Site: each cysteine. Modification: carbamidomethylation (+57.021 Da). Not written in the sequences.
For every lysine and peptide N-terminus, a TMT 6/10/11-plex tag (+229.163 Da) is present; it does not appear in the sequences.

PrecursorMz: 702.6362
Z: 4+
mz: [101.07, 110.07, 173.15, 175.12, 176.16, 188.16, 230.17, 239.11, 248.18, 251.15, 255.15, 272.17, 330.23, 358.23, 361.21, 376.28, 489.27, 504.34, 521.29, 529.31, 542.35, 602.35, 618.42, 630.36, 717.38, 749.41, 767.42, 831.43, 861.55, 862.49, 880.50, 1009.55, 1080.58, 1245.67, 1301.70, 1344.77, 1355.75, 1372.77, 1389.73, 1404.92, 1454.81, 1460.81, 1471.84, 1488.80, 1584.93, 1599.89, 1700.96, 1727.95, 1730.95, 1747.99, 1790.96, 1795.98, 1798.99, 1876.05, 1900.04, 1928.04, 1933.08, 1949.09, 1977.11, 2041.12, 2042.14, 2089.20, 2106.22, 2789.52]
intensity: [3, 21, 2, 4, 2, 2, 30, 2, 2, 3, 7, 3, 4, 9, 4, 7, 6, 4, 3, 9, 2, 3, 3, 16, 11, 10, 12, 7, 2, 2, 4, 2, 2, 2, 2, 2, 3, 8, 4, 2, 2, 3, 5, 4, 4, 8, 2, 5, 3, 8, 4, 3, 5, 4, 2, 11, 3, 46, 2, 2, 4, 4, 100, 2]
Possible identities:
  MQLDNPSKVQQAELHTGSLPR, 0.99
Mass error: -0.3 ppm
Matched intensity: 47%
Bond coverage: 16 of 20
Protein's organism: Homo sapiens
Measured neutral mass: 2806.516 Da
Residues whose order the peaks leave open: P6-K8, G17-L19
Interpreted peaks: 101.07 -> Imm-Q; 110.07 -> Imm-H; 175.12 -> y1; 230.17 -> cleaved tag; 255.15 -> y2-17; 272.17 -> y2; 361.21 -> b1; 489.27 -> b2; 529.31 -> y5; 542.35 -> internal PSK; 602.35 -> b3; 630.36 -> y6; 717.38 -> b4; 749.41 -> y7-18; 767.42 -> y7; 831.43 -> b5; 862.49 -> y8-18; 880.50 -> y8; 1009.55 -> y9; 1080.58 -> y10; 1344.77 -> a8; 1355.75 -> b8-17; 1372.77 -> b8; 1454.81 -> b9-17; 1471.84 -> b9; 1599.89 -> b10; 1727.95 -> b11; 1798.99 -> b12; 1900.04 -> a13; 1928.04 -> b13; 1977.11 -> y16; 2041.12 -> b14; 2042.14 -> b14 13C

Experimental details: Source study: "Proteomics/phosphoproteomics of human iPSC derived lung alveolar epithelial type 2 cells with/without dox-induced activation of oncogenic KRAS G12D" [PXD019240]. Organism of origin: Homo sapiens. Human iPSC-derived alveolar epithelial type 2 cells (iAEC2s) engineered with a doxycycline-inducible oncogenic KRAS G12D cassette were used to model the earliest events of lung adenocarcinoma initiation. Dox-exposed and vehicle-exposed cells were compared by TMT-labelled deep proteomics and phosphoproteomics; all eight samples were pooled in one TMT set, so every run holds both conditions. Conditions of this sample: strain: iPSC line with NKX2-1 GFP and SFTPC tdTomato reporters; material: iPSC-derived alveolar epithelial type 2 cells; genotype: doxycycline-inducible KRAS G12D in AAVS1; extract: whole proteome; tmt mix: doxycycline vs vehicle. For digestion, trypsin was used. Instrument used: Q Exactive HF-X. Fragment peaks have been charge-reduced to 1+ wherever their charge could be determined.